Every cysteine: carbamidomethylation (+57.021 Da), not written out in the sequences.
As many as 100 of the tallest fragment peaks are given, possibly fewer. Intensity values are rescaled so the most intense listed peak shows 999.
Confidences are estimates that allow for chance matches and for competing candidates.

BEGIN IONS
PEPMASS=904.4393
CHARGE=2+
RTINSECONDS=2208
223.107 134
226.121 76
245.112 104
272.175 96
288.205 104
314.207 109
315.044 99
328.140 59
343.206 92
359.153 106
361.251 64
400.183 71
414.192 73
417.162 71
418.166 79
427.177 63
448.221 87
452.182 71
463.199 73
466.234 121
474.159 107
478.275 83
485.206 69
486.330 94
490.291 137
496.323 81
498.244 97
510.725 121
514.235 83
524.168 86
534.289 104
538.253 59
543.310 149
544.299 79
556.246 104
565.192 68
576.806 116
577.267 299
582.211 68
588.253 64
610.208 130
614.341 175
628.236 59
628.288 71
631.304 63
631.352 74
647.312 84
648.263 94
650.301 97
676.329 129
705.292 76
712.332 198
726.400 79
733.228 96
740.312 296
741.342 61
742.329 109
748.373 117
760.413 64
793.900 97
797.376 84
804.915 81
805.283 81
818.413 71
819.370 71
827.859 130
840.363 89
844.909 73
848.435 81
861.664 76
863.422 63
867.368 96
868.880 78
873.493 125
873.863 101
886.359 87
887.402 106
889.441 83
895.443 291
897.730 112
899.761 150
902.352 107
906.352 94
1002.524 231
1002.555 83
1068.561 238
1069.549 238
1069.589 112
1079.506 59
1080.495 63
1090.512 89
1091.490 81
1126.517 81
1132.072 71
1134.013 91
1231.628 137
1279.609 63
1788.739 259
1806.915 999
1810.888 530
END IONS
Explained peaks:
mz,ion
543.310,y5
614.341,y6 +A
1068.561,y10
1231.628,y11 +Y
414.192,b4
577.267,b5 +Y
740.312,b6 +Y
1079.506,b9 +PIE
245.112,y2-NH3
819.370,b7-H2O
712.332,a6
895.443,parent-H2O(2+)
Proposed sequence: IDGQYYPIEDAPALDK
Confidence: very likely
Calculated monoisotopic mass: 1806.8676 Da; Explained intensity: 18%; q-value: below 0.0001; Protein match: UvrABC system protein A (uvrA, A0A0H3CB72); Organism: Caulobacter vibrioides; Neutral mass: 1806.864 Da

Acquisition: organism=Caulobacter vibrioides NA1000. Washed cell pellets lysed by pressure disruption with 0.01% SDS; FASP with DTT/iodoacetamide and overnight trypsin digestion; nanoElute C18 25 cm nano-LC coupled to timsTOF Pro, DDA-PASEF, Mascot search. Recorded for this sample: strain: NA1000; material: whole cells. The proteins were cleaved with trypsin. Acquisition instrument: timsTOF Pro.